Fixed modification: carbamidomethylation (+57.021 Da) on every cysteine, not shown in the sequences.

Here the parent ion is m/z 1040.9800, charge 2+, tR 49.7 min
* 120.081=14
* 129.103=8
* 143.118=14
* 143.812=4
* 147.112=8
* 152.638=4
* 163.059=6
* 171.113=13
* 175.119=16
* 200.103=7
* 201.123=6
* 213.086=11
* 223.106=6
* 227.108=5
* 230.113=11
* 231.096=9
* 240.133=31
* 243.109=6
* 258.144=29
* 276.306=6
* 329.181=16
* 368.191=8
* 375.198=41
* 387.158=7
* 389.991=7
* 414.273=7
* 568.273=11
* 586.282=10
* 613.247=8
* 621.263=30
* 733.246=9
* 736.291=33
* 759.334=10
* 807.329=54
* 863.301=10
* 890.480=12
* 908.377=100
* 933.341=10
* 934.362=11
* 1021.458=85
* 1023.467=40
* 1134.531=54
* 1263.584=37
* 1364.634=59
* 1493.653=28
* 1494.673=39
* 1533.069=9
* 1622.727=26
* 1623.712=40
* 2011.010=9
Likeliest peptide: (+43.01)-SVTQEETEILTADMDAER
Probability correct: 0.90
Mods: carbamylation on the N-terminus; Calculated monoisotopic mass: 2079.9266 Da; Precursor error: +9.0 ppm; Bonds covered: 11 of 17; Protein: Complement factor I (CFI, P05156); Precursor neutral mass: 2079.945 Da
Ions assigned: y1 (175.119), int(VT) (201.123), int(ET-H2O) (213.086), b2 (230.113), int(ET) (231.096), int(VTQ) (329.181), y3 (375.198), y5 (621.263), y6 (736.291), y7 (807.329), y8 (908.377), y9 (1021.458), y11 (1263.584), y12 (1364.634), y14 (1622.727)

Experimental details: The biological source of the sample is Homo sapiens. The data were collected using HCD fragmentation.